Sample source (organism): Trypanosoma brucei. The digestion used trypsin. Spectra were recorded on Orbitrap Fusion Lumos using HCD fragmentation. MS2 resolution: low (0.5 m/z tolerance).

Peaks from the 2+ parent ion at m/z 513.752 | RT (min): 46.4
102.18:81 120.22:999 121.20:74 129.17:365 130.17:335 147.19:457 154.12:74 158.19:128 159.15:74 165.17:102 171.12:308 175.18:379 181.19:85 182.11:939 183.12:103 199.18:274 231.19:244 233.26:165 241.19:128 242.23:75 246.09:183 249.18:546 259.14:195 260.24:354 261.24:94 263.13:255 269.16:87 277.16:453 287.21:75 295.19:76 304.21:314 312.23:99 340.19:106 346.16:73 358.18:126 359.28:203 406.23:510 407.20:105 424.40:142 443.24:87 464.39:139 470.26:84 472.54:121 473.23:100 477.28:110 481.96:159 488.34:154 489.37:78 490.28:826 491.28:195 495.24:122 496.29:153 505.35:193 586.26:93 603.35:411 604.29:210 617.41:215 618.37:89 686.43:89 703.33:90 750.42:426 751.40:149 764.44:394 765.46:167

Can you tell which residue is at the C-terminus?
R, arginine.

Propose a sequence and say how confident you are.
1. EFFIGEER: 99%

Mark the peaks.
175.18 y1; 304.21 y2; 490.28 y4; 603.35 y5; 750.42 y6; 277.16 b2; 287.21 y2-NH3; 473.23 y4-NH3; 259.14 b2-H2O; 406.23 b3-H2O; 102.18 a1; 249.18 a2; 120.22 imm F; 407.20 b3-H2O+i; 491.28 y4+i; 604.29 y5+i; 751.40 y6+i

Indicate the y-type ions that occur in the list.
y1, y2, y4, y5 and y6.

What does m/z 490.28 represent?
Ion y4 is the peak at m/z 490.28: the last 4 residues (GEER), charge 1+.